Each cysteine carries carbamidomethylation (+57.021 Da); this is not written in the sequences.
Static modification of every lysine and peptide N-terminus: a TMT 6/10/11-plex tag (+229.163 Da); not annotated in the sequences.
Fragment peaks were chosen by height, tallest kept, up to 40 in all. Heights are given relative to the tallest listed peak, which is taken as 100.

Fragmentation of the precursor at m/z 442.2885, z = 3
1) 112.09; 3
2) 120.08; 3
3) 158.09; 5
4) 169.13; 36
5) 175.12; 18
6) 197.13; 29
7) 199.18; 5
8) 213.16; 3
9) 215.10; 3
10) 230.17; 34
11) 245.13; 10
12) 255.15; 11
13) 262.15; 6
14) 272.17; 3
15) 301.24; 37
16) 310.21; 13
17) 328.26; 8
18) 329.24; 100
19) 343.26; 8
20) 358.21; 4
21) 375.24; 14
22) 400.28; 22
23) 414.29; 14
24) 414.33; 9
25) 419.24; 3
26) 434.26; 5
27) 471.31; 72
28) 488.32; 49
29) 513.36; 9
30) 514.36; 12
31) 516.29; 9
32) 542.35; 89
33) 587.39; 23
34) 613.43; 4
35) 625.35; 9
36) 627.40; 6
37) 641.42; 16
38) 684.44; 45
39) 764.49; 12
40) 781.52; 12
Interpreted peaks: {"b1": 329.24, "b4": 542.35, "b3": 471.31, "y4": 488.32, "y6": 684.44, "a1": 301.24, "VP-CO internal": 169.13, "whole tag": 230.17, "VP internal": 197.13, "y5": 587.39, "b2": 400.28, "y1": 175.12, "b5": 641.42, "y3": 375.24, "PVI internal": 310.21, "a4": 514.36, "y2-NH3": 245.13, "y2": 262.15, "y1-NH3": 158.09, "y3-NH3": 358.21, "a5": 613.43, "VI internal": 213.16, "imm(R-NH3)": 112.09}
Leading candidate: VAAAVPVIISR, probability 99%
Formula: C58[13C]4H110N15[15N]O15; Calculated monoisotopic mass: 1323.8441 Da; Mass error: -0.3 ppm; Protein's organism: Homo sapiens; Neutral mass: 1323.844 Da; Order not shown by the fragments: none

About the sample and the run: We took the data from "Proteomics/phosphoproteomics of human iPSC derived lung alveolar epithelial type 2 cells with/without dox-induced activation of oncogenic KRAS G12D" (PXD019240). Sampled organism(s): Homo sapiens. Digestion enzyme: trypsin. The measurements were made on Q Exactive HF-X. Fragment m/z values are singly charged equivalents where a charge could be assigned, and as recorded otherwise.